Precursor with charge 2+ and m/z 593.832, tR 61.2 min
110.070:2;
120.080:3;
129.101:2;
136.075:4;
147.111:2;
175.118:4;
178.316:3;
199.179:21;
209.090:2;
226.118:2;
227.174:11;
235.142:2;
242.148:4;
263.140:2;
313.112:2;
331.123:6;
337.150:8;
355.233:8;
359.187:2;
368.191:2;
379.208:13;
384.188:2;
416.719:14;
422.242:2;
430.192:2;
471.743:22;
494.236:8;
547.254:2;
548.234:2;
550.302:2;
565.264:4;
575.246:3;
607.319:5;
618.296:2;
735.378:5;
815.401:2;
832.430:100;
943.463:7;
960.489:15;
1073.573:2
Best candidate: LLQPQLDGFR [0.99]
Calculated mass: 1185.6506 Da; Backbone bonds with an ion: 8 of 9; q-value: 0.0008; Order not fixed by the main ion series: G8-F9
Assignments:
175.12 → y_1 +R
379.21 → y_3 +GF
494.24 → y_4 +D
607.32 → y_5 +L
735.38 → y_6 +Q
368.19 → y_6^2
832.43 → y_7 +P
416.72 → y_7^2
960.49 → y_8 +Q
1073.57 → y_9 +L
227.17 → b_2 +LL
355.23 → b_3 +Q
359.19 → y_6-H2O^2
815.40 → y_7-NH3
943.46 → y_8-NH3
471.74 → y_8-H2O^2
199.18 → a_2
226.12 → int(QP)
242.15 → int(LQ)
120.08 → immonium F

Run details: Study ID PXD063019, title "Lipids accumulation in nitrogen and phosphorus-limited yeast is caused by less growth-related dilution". The study covers Yarrowia lipolytica and Rhodotorula toruloides. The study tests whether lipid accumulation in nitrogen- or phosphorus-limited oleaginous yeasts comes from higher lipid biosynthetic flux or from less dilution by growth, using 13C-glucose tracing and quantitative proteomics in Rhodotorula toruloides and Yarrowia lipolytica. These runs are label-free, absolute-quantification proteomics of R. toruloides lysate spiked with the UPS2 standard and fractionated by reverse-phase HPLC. Conditions of this sample: strain: IFO0880; material: cells; method: label-free data-dependent acquisition, Orbitrap Fusion Lumos. Enzyme: trypsin. Fragmentation: HCD.